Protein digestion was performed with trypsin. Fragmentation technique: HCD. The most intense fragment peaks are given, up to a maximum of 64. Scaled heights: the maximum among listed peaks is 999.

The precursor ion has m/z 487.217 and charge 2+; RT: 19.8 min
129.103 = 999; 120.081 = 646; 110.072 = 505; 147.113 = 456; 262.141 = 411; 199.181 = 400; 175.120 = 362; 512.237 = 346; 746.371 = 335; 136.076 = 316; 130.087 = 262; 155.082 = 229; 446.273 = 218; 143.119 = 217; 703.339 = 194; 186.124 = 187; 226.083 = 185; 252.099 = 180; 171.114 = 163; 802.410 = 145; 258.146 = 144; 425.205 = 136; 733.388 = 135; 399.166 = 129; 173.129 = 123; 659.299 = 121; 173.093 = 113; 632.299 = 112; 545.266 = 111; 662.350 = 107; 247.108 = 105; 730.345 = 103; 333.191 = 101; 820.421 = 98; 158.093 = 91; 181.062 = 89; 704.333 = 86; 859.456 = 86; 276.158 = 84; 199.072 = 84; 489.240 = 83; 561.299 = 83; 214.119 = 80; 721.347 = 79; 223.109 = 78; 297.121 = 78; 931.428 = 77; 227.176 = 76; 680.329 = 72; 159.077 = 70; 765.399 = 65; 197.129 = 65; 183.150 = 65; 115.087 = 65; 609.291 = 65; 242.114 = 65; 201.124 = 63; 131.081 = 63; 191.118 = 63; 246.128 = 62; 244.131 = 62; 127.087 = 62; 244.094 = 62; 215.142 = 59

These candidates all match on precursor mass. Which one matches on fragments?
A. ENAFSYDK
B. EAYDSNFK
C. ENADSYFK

Answer A: ENAFSYDK.

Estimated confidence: 0.99
Assigned peaks: 147.113: y1 +K | 262.141: y2 +D | 425.205: y3 +Y | 512.237: y4 +S | 730.345: y6 +AF | 244.094: b2 +EN | 129.103: y1-H2O | 130.087: y1-NH3 | 244.131: y2-H2O | 226.083: b2-H2O | 297.121: b3-H2O | 120.081: Imm-F | 136.076: Imm-Y